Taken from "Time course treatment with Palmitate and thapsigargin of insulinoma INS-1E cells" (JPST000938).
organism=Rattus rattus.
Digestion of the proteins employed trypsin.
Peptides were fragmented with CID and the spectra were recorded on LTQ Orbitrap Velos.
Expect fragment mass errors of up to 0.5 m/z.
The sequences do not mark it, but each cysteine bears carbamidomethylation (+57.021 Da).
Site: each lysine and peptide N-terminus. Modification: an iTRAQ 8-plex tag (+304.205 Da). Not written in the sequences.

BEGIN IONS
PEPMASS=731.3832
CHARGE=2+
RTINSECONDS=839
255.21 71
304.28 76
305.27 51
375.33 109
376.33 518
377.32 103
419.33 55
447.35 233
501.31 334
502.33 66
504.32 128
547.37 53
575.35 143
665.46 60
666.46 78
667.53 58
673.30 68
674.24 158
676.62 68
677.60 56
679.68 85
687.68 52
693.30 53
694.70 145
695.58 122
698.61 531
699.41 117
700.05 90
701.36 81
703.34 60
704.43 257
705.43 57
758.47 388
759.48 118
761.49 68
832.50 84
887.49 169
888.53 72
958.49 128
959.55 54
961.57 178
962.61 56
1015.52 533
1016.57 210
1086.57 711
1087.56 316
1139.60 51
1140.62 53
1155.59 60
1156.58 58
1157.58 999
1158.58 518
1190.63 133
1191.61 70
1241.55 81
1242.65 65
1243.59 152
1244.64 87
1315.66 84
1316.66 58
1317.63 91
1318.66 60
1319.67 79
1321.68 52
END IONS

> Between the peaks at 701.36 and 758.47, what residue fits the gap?
They sit 57.11 apart, and that matches glycine (G) (residue mass 57.02).

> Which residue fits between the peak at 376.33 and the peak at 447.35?
For a gap of 71.02, the match is alanine (A), with residue mass 71.04.

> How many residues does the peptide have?
The peptide is 13 residues long.

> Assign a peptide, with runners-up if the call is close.
AAGAEGAESAAPR
Conf.: confident

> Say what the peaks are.
1086.57 -> y12, 1015.52 -> y11, 376.33 -> b1, 758.47 -> y8, 501.31 -> y5, 1087.56 -> y12+i, 704.43 -> b5, 447.35 -> b2, 1016.57 -> y11+i, 961.57 -> b8, 887.49 -> y9, 575.35 -> b4, 1190.63 -> b11, 958.49 -> y10, 504.32 -> b3, 759.48 -> y8+i, 377.32 -> b1+i, 832.50 -> b7, 701.36 -> y7, 888.53 -> y9+i, 255.21 -> y2-NH3, 1191.61 -> b11+i, 761.49 -> b6, 502.33 -> y5+i, 705.43 -> b5+i, 962.61 -> b8+i, 419.33 -> a2, 959.55 -> y10+i, 547.37 -> a4